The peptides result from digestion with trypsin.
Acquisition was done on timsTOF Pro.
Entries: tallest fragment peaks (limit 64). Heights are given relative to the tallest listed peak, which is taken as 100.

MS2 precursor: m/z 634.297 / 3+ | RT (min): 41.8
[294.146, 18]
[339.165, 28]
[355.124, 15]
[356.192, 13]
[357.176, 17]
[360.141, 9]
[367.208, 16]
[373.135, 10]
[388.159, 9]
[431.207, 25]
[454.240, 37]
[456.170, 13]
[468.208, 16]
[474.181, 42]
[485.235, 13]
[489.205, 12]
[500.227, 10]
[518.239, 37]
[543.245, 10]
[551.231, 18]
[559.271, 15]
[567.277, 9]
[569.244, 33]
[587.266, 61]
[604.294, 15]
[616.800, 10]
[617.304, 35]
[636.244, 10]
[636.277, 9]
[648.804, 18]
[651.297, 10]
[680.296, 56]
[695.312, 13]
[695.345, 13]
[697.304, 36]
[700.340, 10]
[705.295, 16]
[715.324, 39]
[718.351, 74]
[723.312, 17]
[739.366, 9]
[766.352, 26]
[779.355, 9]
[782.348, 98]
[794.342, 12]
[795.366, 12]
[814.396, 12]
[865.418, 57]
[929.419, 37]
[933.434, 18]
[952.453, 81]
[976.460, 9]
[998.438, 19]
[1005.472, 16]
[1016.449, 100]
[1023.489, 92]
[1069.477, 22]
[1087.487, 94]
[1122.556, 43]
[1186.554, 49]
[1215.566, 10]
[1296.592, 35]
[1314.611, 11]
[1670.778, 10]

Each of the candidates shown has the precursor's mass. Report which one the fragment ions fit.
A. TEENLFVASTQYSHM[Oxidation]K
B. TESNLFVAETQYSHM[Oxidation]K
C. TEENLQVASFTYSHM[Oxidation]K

Pick C, TEENLQVASFTYSHM[Oxidation]K. Matches among the b and y ions: 8 for A, 4 for B and 15 for C.

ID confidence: 0.99
Marked peaks: 294.146 = y2; 339.165 = int(ENL-H2O); 355.124 = int(EEN-H2O); 356.192 = int(NLQ); 357.176 = int(ENL); 360.141 = b3; 367.208 = y3-CH4SO; 373.135 = int(EEN); 388.159 = int(YSH); 431.207 = y3; 454.240 = y4-CH4SO; 456.170 = b4-H2O; 474.181 = b4; 485.235 = int(ENLQ); 489.205 = int(TYSH); 500.227 = y4-H2O; 518.239 = y4; 559.271 = a5; 587.266 = b5; 617.304 = y5-CH4SO; 648.804 = y11-H2O(2+); 715.324 = b6; 718.351 = y6-CH4SO; 782.348 = y6; 795.366 = b14-H2O(2+); 814.396 = b7; 865.418 = y7-CH4SO; 929.419 = y7; 952.453 = y8-CH4SO; 998.438 = y8-H2O; 1016.449 = y8; 1023.489 = y9-CH4SO; 1069.477 = y9-H2O; 1087.487 = y9; 1122.556 = y10-CH4SO; 1186.554 = y10; 1296.592 = y11-H2O; 1314.611 = y11; 1670.778 = y14